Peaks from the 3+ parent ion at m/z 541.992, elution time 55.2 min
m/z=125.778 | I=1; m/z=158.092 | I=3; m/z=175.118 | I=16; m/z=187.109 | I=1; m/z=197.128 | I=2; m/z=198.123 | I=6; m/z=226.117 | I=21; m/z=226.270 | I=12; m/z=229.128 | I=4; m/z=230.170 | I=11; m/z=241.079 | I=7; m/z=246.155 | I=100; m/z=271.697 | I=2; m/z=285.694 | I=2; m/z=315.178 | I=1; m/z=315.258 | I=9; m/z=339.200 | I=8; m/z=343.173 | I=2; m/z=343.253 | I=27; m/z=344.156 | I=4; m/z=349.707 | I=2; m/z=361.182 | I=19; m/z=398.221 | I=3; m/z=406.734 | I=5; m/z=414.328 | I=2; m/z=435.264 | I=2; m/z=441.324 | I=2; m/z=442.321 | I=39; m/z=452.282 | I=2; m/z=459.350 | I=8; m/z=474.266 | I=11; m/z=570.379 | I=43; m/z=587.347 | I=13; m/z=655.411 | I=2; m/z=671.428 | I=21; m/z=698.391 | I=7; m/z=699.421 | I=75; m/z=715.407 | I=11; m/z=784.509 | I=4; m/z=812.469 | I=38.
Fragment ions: {"y1-NH3": 158.092, "y1": 175.118, "int. PQ-CO": 198.123, "int. PQ": 226.117, "y2-NH3": 229.128, "cleaved tag": 230.170, "y2": 246.155, "a1": 315.258, "int. LPQ": 339.200, "y3-H2O": 343.173, "b1": 343.253, "y3-NH3": 344.156, "y3": 361.182, "y7-NH3++": 398.221, "y7++": 406.734, "a2": 414.328, "b2": 442.321, "int. LPQL": 452.282, "y4": 474.266, "b3": 570.379, "y5": 587.347, "a4": 671.428, "b4": 699.421, "y6": 715.407}
Possible identities:
  [+229.1629]-IVQELPQLLDAR (confidence 99%)
PTMs: a TMT 6/10/11-plex tag on the N-terminus | Calculated mass: 1622.9558 Da | Cleavages seen: 11 of 11 | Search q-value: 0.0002 | Protein match: Neutral cholesterol ester hydrolase 1 (NCEH1, Q6PIU2) | Protein positions: 312-323 | Observed mass: 1622.954 Da

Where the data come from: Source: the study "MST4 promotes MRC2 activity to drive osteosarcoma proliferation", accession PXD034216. Sample organism: Homo sapiens. Sample conditions: strain: SaOS-2; material: osteosarcoma cells; tmt mix: MST4 overexpression and empty vector control, three replicates each. The digest was prepared with trypsin. Recorded with HCD fragmentation (instrument: Orbitrap Fusion).